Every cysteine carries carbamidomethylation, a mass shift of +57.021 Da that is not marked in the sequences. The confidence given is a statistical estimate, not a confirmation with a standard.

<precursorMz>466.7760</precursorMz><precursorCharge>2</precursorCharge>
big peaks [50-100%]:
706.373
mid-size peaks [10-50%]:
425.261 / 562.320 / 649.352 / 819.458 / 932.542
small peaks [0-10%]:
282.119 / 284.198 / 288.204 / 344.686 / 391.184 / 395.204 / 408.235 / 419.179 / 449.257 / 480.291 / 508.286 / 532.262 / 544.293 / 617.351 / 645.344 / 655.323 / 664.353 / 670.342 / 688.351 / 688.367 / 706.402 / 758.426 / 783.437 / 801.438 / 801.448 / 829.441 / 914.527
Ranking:
  LLGSHHIR 99%
Molecular formula: C41H69N15O10
Precursor mass error: +2.4 ppm
Intensity explained: 89%
Bonds covered: 7 of 7
Order not shown by the fragments: none
Assigned peaks: int. GSH = 282.119; b3 = 284.198; y2 = 288.204; y6-H2O^2 = 344.686; int. LGSH = 395.204; y3-NH3 = 408.235; int. GSHH = 419.179; y3 = 425.261; a5 = 480.291; b5 = 508.286; y4 = 562.320; a6 = 617.351; b6 = 645.344; y5 = 649.352; y6-H2O = 688.367; y6 = 706.373; b7 = 758.426; y7-H2O = 801.448; y7 = 819.458; p = 932.542

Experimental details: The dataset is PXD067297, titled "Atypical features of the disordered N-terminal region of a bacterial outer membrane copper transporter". Species sampled: Caulobacter vibrioides NA1000. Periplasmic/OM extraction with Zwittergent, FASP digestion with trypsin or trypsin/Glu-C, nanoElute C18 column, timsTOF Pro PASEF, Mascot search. The protease used was trypsin. Instrument for these spectra: timsTOF Pro.